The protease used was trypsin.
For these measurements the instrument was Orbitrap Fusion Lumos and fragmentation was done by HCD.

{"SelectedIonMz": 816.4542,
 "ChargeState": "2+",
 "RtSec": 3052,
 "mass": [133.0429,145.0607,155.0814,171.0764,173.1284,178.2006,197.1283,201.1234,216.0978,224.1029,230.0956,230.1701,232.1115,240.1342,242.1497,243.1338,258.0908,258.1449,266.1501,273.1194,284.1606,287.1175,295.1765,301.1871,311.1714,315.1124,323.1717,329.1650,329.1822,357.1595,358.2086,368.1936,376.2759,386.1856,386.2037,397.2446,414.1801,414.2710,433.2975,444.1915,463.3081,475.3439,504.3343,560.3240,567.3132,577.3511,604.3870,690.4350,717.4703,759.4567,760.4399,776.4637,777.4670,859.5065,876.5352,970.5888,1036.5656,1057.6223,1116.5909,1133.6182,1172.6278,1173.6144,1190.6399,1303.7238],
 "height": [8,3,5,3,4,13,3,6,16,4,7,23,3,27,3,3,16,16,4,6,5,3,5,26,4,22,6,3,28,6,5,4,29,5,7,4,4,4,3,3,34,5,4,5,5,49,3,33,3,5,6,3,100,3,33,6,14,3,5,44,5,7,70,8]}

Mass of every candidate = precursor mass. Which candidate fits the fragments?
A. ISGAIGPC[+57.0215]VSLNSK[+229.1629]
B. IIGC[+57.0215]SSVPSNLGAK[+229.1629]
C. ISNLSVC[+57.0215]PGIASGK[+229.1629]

Option A: ISGAIGPC[+57.0215]VSLNSK[+229.1629]. b and y ions matched to peaks: 14 for A, 2 for B and 3 for C.

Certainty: 0.99
Fragment annotation:
133.0429	imm C(cam)
145.0607	internal SG
155.0814	internal GP
173.1284	a2
201.1234	b2
216.0978	internal SGA
230.0956	internal PC[+57.0215]-CO
230.1701	whole tag
240.1342	b3-H2O
242.1497	internal GAI
258.0908	internal PC[+57.0215]
258.1449	b3
301.1871	a4
311.1714	b4-H2O
315.1124	internal GPC[+57.0215]
329.1822	b4
357.1595	internal PC[+57.0215]V
376.2759	y1
414.1801	internal GPC[+57.0215]V
444.1915	internal PC[+57.0215]VS
463.3081	y2
560.3240	y3-NH3
567.3132	y8²⁺
577.3511	y3
690.4350	y4
759.4567	y5-H2O
760.4399	y5-NH3
777.4670	y5
859.5065	y6-NH3
876.5352	y6
1036.5656	y7
1116.5909	y8-NH3
1133.6182	y8
1172.6278	y9-H2O
1173.6144	y9-NH3
1190.6399	y9
1303.7238	y10